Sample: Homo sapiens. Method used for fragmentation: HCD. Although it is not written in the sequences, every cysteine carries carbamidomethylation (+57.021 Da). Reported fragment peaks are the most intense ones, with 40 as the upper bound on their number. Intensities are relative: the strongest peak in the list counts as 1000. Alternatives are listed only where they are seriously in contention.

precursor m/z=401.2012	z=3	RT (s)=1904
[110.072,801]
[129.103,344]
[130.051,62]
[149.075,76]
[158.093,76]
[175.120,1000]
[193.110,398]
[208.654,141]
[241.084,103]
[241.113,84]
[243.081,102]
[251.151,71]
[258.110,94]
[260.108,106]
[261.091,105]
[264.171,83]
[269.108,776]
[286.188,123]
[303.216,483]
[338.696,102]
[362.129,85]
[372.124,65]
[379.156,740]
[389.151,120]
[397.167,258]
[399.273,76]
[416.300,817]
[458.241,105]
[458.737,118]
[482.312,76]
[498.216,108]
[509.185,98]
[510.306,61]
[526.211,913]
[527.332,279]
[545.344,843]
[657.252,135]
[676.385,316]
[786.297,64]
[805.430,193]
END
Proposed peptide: HMQEMELKR
Assignment confidence: 0.99
Chemical formula: C49H84N16O15S2
Monoisotopic mass: 1200.5743 Da
Error: +6.2 ppm
Cleavages seen: 7 of 8
Observed mass: 1200.582 Da
Order taken from the database: H1-M2
Annotation: [(110.072, "Imm-H"), (158.093, "y1-NH3"), (175.120, "y1"), (208.654, "y3^2"), (241.113, "a2"), (243.081, "internal EM-H2O"), (258.110, "internal QE"), (260.108, "internal MQ"), (261.091, "internal EM"), (264.171, "y4-H2O^2"), (269.108, "b2"), (286.188, "y2-NH3"), (303.216, "y2"), (338.696, "y5^2"), (379.156, "b3-H2O"), (389.151, "internal MQE"), (397.167, "b3"), (399.273, "y3-NH3"), (416.300, "y3"), (458.241, "y7-H2O^2"), (458.737, "y7-NH3^2"), (498.216, "a4"), (509.185, "b4-NH3"), (526.211, "b4"), (527.332, "y4-H2O"), (545.344, "y4"), (657.252, "b5"), (676.385, "y5"), (786.297, "b6"), (805.430, "y6")]